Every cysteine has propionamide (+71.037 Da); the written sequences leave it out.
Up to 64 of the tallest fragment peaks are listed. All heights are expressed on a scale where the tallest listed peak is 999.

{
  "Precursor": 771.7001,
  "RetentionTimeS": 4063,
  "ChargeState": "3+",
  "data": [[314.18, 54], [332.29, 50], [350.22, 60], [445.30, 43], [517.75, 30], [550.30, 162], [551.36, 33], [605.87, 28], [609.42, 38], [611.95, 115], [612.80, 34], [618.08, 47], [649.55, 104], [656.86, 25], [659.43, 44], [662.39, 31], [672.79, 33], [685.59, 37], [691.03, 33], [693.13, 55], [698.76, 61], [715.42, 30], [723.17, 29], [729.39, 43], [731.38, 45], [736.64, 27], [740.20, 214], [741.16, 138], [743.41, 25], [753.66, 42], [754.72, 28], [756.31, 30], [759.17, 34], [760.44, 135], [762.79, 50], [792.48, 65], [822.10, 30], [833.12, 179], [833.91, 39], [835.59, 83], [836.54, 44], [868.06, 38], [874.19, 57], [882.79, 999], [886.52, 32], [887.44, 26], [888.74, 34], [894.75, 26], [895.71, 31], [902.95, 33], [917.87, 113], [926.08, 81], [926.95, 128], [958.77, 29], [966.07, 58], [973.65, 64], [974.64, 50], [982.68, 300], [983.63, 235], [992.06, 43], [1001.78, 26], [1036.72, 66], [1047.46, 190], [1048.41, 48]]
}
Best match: HVGDLGNVTADKDGVADVSIEDS [90%]
PTMs: none
Precursor mass error: +0.7 ppm
Matched intensity: 51%
Backbone bonds with an ion: 8 of 22
Protein: Superoxide dismutase [Cu-Zn] (SOD1, P00441)
Location: 81-103
Cleavage: one end was not made by the enzyme
Fragment ions:
mz,ion
350.22,y3
445.30,y4-H2O
550.30,y5
551.36,y5 M+1
649.55,y6
740.20,b15(2+)
792.48,b8
833.12,b17(2+)
835.59,y8
836.54,y8 M+1
868.06,y17(2+)
882.79,b18(2+)
926.08,b19(2+)
982.68,b20(2+)
1047.46,b21(2+)

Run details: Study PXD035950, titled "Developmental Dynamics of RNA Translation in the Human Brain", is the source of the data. Taxonomy: Homo sapiens. The digesting enzyme was trypsin. The spectra come from LTQ Orbitrap Velos, and fragmentation was by CID. Expect fragment mass errors of up to 0.5 m/z.